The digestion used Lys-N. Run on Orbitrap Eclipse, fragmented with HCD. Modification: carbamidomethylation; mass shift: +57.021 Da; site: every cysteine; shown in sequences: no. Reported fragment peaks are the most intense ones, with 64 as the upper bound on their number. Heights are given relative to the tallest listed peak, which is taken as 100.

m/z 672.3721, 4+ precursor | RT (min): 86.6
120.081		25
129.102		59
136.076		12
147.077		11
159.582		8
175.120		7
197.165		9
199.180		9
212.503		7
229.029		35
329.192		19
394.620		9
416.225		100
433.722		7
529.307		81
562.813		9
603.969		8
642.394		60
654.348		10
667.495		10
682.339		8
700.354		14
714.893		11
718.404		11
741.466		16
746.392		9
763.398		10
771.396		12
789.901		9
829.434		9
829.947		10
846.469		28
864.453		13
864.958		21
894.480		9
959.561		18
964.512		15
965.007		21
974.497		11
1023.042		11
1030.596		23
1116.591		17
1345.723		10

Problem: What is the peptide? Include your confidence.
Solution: KILTFDQLALDSPKGCGTVLLSGPR
ID confidence: 0.99
Also possible: n/a

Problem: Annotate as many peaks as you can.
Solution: 120.081 Imm-F, 175.120 y1, 329.192 y3, 416.225 y4, 529.307 y5, 642.394 y6, 714.893 y14++, 718.404 b6, 741.466 y7, 763.398 y15-H2O++, 829.434 b7-NH3, 846.469 b7, 864.453 y17++, 864.958 y17++ M+1, 894.480 b16++, 959.561 b8, 964.512 b18-H2O++, 965.007 b18-NH3++, 1023.042 b19++, 1030.596 b9, 1116.591 y11, 1345.723 b12

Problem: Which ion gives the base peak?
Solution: The ion at m/z 416.225 is y4, corresponding to the last 4 residues (SGPR), charge 1+.

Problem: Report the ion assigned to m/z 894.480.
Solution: The ion b16++ gives the peak at m/z 894.480; it corresponds to the first 16 residues (KILTFDQLALDSPKGC), charge 2+.